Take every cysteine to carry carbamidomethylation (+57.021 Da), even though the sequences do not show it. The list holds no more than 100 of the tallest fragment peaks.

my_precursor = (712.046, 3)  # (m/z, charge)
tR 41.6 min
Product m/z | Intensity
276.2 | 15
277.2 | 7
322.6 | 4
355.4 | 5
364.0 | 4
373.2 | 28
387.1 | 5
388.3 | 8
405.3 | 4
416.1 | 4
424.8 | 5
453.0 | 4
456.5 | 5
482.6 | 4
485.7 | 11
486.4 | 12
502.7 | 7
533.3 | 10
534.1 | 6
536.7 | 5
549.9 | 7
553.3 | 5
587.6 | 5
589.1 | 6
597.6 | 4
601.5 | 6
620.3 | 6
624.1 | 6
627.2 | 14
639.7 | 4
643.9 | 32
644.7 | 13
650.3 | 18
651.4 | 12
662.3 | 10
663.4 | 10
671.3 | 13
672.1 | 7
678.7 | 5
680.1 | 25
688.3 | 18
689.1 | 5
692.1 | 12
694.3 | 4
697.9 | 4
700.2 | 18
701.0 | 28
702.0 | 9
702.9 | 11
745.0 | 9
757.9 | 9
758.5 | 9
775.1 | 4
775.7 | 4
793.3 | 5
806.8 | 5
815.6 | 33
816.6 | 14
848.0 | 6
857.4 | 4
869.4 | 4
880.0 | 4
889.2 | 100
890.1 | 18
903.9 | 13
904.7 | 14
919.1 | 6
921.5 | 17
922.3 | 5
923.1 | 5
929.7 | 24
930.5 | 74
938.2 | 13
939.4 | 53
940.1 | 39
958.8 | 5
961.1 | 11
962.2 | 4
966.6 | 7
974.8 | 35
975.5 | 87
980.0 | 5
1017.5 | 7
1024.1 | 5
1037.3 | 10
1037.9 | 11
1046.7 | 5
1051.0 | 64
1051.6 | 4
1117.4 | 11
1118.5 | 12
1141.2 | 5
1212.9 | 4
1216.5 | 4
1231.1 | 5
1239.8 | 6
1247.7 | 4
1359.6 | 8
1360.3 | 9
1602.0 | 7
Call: ANATFDIDRILEIEKETR
Reliability: confident
Alternative assignments: none found
Theoretical neutral mass: 2133.1066 Da
Share of listed intensity explained: 32%
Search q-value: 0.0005
Protein match: Adenylosuccinate lyase (C8U37_11340, A0A2T5IIG7)
Location: 50-67
Organism: Trichococcus patagoniensis
Matched peaks: 276.2 y2+ | 387.1 y3-H2O+ | 405.3 y3+ | 502.7 b9++ | 533.3 y4+ | 620.3 b6+ | 643.9 y10++ | 662.3 y5+ | 671.3 b12-H2O++ | 757.9 y12++ | 815.6 y13++ | 889.2 y14++ | 939.4 y15++ | 975.5 y16++ | 1017.5 y8+ | 1117.4 b10+ | 1359.6 b12+ | 1602.0 b14+

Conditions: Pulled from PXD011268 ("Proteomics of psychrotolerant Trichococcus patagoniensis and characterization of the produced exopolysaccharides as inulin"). The specimen is from Trichococcus patagoniensis. Conditions of this sample: strain: DSM 18806T; material: cells; treatment: growth at 0 °C; extract: French press lysate, in-gel tryptic digest; fraction: gel slice c. The peptides result from digestion with trypsin. The mass spectrometer used was LTQ Orbitrap, with CID as the fragmentation method. Fragment tolerance: 0.5 m/z.